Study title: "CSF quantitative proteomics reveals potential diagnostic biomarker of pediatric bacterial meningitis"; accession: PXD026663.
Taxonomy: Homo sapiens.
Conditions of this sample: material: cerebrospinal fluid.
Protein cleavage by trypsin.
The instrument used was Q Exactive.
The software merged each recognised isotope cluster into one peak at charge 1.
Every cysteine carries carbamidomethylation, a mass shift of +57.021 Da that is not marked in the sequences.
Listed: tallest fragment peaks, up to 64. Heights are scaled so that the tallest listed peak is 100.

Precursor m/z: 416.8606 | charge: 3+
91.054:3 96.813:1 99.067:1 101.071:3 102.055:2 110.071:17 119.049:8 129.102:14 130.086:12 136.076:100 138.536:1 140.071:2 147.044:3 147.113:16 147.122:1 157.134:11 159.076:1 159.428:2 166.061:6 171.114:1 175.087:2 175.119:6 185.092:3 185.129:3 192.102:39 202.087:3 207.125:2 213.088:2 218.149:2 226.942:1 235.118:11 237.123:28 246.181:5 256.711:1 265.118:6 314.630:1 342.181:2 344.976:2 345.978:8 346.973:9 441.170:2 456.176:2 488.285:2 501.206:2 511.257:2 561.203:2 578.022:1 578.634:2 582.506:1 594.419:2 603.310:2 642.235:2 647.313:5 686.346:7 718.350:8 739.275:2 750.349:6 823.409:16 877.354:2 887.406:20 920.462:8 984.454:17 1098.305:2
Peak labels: 147.113 = y1; 246.181 = y2; 488.285 = y4; 603.310 = y5; 750.349 = y6; 887.406 = y7; 984.454 = y8; 265.118 = b2; 129.102 = y1-H2O; 130.086 = y1-NH3; 686.346 = y6-CH4SO; 823.409 = y7-CH4SO; 920.462 = y8-CH4SO; 314.630 = b5-H2O++; 237.123 = a2; 207.125 = int(PH-CO); 235.118 = int(PH); 101.071 = imm Q; 110.071 = imm H; 136.076 = imm Y
Ranking:
* YTPHM[Oxidation]DNQVK - 99%
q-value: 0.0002
Taxon: Homo sapiens
Observed mass: 1247.560 Da